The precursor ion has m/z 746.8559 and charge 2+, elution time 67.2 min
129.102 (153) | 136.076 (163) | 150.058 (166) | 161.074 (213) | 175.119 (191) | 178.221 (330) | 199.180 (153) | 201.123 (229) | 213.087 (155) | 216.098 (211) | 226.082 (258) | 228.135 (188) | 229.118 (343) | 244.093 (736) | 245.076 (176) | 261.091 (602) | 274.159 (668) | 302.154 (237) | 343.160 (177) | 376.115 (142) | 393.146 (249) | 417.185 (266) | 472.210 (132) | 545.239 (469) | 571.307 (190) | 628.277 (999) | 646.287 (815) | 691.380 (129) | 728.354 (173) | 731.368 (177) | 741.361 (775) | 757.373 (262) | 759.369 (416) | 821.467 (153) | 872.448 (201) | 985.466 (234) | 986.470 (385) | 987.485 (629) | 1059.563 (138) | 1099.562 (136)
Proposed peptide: (+57.02)-MLDQTLLDLNEM
Match confidence: 70%
Other possibilities: none of these [30%]
Precursor neutral mass: 1491.697 Da
Fragment matches: y1 at 150.058, y3 at 393.146, b2 at 302.154, b3 at 417.185, b4 at 545.239, b5 at 646.287, b6 at 759.369, b7 at 872.448, b8 at 987.485, y2-H2O at 261.091, y3-NH3 at 376.115, b5-H2O at 628.277, b6-H2O at 741.361, a1 at 161.074, a2 at 274.159, int. LD-CO at 201.123, int. DQ-CO at 216.098, int. LN at 228.135, int. LD at 229.118, int. DQ at 244.093, int. DLN at 343.160

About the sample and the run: Sampled organism(s): Homo sapiens. Sample conditions: strain: HEK-293T; material: cells; genotype: Flag-CDK4 overexpression; treatment: anti-Flag immunoprecipitation; time: 48 h after transfection; extract: Flag M2-agarose pull-down, SDS-PAGE. The proteins had been digested by trypsin. The fragmentation method was HCD, and the measurements were made on Orbitrap Fusion Lumos.